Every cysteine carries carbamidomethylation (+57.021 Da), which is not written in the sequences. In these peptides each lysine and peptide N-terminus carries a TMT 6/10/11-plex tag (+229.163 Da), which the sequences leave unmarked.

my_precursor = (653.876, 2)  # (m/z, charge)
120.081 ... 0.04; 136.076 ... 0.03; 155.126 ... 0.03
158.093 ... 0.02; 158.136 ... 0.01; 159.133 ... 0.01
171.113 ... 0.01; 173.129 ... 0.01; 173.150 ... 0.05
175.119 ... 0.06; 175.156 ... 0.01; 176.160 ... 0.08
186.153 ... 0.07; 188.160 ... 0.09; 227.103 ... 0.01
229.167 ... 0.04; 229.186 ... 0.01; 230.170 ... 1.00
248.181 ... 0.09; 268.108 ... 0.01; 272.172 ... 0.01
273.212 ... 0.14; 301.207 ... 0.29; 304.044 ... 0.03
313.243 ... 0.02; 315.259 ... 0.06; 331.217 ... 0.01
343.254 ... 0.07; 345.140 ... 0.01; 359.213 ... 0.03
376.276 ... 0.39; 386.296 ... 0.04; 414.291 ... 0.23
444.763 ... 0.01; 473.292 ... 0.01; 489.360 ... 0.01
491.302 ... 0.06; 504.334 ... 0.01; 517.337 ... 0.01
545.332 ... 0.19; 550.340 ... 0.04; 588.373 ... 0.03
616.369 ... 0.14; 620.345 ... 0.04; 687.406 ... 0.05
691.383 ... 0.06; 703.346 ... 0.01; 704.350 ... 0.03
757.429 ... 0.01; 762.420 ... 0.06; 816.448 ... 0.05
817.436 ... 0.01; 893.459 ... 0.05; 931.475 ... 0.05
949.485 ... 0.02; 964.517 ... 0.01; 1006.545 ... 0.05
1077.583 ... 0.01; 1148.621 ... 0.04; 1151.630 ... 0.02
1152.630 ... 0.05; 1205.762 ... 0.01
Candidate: ALMAAEDK
Conf.: 0.99
Modified residues: only the fixed ones
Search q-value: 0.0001
Species: Mus musculus
Neutral mass: 1305.737 Da
Annotation: 376.276 y1 +K | 491.302 y2 +D | 620.345 y3 +E | 691.383 y4 +A | 762.420 y5 +A | 893.459 y6 +M | 1006.545 y7 +L | 301.207 b1 +A | 414.291 b2 +L | 545.332 b3 +M | 616.369 b4 +A | 687.406 b5 +A | 816.448 b6 +E | 931.475 b7 +D | 473.292 y2-18 | 273.212 a1 | 386.296 a2 | 517.337 a3 | 588.373 a4 | 230.170 tag ion

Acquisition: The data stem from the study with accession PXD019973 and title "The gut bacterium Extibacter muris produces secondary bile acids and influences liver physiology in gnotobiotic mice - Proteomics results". This one is from Mus musculus. Sample conditions: material: liver. Proteins were digested with trypsin. Analysis was carried out on Q Exactive HF.